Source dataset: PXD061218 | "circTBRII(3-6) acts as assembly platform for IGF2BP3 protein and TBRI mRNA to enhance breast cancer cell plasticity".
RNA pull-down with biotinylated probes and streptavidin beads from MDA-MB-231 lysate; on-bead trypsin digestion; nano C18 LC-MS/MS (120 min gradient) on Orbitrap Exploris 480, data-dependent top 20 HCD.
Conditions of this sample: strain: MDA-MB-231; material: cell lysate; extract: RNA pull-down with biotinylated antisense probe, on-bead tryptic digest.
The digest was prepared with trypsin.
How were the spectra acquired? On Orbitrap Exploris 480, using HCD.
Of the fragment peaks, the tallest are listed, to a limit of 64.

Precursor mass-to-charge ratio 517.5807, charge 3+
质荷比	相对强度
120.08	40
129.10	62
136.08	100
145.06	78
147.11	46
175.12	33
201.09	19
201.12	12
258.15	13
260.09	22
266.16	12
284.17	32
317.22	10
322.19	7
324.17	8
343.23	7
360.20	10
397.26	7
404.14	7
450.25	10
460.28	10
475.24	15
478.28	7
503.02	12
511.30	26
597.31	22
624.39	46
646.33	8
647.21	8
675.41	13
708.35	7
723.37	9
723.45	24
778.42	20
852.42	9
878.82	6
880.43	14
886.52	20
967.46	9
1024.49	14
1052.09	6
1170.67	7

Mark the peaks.
* 129.10 = y1-H2O
* 136.08 = immonium Y
* 145.06 = b2
* 147.11 = y1
* 260.09 = b3
* 266.16 = y2-H2O
* 284.17 = y2
* 397.26 = y3
* 404.14 = b5
* 478.28 = int. INLH
* 511.30 = y4
* 624.39 = y5
* 646.33 = y12++
* 647.21 = b8-H2O
* 723.45 = y6
* 886.52 = y7

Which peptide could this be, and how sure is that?
#1 SGDSGGGM(ox)YVINLHK [secure, 99%]

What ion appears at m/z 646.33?
The peak at m/z 646.33 is assigned to y12++, which represents the last 12 residues (SGGGMYVINLHK), charge 2+.

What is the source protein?
DNA-directed RNA polymerase III subunit RPC3 (POLR3C, Q9BUI4), residues 326 to 340.